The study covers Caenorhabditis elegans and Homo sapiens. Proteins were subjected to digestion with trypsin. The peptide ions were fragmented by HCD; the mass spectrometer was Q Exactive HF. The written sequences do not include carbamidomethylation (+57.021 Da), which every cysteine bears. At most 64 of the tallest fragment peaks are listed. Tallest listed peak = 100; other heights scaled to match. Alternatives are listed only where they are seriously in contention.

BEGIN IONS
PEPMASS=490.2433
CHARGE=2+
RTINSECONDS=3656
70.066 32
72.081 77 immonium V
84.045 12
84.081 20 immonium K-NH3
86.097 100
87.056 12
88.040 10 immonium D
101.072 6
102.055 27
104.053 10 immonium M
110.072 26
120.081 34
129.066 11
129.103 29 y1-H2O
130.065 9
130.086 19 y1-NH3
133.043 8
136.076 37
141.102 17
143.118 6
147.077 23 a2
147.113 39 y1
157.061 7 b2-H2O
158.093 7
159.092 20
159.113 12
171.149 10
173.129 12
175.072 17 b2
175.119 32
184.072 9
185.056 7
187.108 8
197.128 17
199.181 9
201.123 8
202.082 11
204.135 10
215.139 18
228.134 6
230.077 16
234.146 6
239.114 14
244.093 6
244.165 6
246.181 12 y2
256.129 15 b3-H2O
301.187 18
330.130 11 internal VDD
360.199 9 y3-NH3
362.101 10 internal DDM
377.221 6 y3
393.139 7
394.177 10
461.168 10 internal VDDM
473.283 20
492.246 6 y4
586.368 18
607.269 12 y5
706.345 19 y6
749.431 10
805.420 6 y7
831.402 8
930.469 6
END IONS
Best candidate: SSVVDDMVK
Confidence in the match: 99%
Molecular formula: C40H70N10O16S; Monoisotopic mass: 978.4692 Da; Share of listed intensity explained: 35%; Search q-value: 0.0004; Protein match: Inositol-3-phosphate synthase (inos-1, G5ED01); Organism: Caenorhabditis elegans; Measured neutral mass: 978.472 Da